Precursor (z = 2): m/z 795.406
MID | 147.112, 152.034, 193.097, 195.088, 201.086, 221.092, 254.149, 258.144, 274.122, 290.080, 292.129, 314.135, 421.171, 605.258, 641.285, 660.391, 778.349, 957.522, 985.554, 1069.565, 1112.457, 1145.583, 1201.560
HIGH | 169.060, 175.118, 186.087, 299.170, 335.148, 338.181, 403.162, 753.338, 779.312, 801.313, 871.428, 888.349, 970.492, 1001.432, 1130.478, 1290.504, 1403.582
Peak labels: 147.112 -> y1 +K; 660.391 -> y6; 985.554 -> y9 +PID; 1145.583 -> y10 +C[Carbamidomethyl]; 195.088 -> b2 +HG; 605.258 -> b5 +HLC[Carbamidomethyl]; 258.144 -> y2-H2O; 314.135 -> b3-H2O
Peptide: HGHLC[Carbamidomethyl]PIDTGLIEK (prob. 90%)
Modified residues: carbamidomethylation on C5
Calculated mass: 1588.8032 Da
Matched intensity: 10%
Backbone bonds with an ion: 5 of 13
Species: Homo sapiens
Observed mass: 1588.797 Da

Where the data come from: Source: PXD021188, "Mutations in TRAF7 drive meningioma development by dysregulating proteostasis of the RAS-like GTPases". The sample material stems from Homo sapiens. For digestion, trypsin was used. The peptides were measured on Q Exactive HF.